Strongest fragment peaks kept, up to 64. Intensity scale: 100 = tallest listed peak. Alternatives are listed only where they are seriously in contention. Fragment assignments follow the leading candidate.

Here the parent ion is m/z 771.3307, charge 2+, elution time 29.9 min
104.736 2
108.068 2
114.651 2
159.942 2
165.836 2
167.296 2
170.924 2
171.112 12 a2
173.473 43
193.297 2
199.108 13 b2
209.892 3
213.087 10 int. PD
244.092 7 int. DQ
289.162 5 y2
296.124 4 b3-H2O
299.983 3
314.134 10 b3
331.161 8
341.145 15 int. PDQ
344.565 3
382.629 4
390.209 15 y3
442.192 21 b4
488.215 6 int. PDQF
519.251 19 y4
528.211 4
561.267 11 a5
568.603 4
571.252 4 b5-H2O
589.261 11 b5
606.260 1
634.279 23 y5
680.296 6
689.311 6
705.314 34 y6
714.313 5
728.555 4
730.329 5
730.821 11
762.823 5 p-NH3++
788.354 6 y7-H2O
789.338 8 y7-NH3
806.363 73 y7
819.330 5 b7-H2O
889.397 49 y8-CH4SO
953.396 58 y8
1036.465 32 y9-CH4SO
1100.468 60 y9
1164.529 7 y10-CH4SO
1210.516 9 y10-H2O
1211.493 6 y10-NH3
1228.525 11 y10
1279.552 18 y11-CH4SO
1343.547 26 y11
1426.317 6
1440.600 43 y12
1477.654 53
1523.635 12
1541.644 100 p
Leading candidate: TPDQFM[Oxidation]TADETRN
Conf.: 99%
Mods: oxidation on M6
Molecular formula: C62H96N18O26S
Error: +0.3 ppm
Share of listed intensity explained: 79%
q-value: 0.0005
Protein match: CD44 antigen (CD44, P16070)
Location: 720-732
Taxon: Homo sapiens
Neutral mass: 1540.647 Da
Residues whose order the peaks leave open: R12-N13

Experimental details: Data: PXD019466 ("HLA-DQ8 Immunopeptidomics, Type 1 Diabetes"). This one is from Homo sapiens. Sample conditions: material: B lymphoblastoid cells (EBV-transformed), HLA-DQ8 immunopurified peptides; extract: anti-HLA-DQ immunoaffinity, acid elution. The peptides were analyzed without enzymatic digestion. Spectrometer: Orbitrap Fusion.